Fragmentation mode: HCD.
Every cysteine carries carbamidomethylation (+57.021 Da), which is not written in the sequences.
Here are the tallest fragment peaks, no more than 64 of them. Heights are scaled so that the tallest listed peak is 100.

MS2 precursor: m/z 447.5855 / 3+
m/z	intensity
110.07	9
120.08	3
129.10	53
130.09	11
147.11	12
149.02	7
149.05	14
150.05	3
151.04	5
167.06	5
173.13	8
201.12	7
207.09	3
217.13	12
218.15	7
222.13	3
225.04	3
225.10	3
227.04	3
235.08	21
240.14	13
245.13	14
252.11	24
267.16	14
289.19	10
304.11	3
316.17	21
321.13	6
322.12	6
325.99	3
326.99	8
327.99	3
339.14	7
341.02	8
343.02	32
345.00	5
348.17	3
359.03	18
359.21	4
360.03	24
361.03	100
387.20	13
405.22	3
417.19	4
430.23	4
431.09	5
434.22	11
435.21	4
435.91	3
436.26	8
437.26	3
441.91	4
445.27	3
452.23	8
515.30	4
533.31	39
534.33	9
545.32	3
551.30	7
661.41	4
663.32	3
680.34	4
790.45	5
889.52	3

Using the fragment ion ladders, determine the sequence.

The precursor, m/z 447.5855 with charge state 3+, has neutral mass 1339.735 Da.

Series: y; read from: C-terminus; start: water plus a proton (19.018):
y1 147.11: +128.09 = K
y2 218.15: +71.04 = A
y3 289.19: +71.04 = A
y4 436.26: +147.07 = F
y5 533.31: +97.05 = P
y6 661.41: +128.10 = K
y7 790.45: +129.04 = E
y8 889.52: +99.07 = V
Step from the final y ion to the whole peptide (MH+): 451.22 = a stretch that the mass alone does not identify

Here is the b series, read from the N-terminus and starting from a proton (1.007):
b2 252.11: +251.10 = a gap that fits H + N (order open)
b3 339.14: +87.03 = S
b4 452.23: +113.09 = L/I
b5 551.30: +99.07 = V
b6 680.34: +129.04 = E

So far the sequence reads (251.10 Da)SLVEKPFAAK, with masses in place of the unread parts. Read L as L or I.

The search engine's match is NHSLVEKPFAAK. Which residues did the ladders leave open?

The gap of 251.10 is NH, calculated 251.102.
Its calculated mass is 1339.725 Da, and the precursor gives 1339.735.

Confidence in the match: very strong, 99%
Peaks accounted for: y1-H2O 129.10 | y5 533.31 | b2 252.11 | b2-NH3 235.08 | int PFA 316.17 | y5++ 267.16 | int PFAA 387.20 | y1 147.11 | b4-H2O 434.22 | y1-NH3 130.09 | y3 289.19 | immonium H 110.07 | y4 436.26 | b4 452.23 | y2 218.15 | y2-NH3 201.12 | b3 339.14 | b5 551.30 | b3-H2O 321.13 | b3-NH3 322.12 | y7 790.45 | b4-NH3 435.21 | b6 680.34 | prec-NH3+++ 441.91 | y6 661.41 | y10++ 545.32 | y8 889.52 | y8++ 445.27 | immonium F 120.08 | b6-NH3 663.32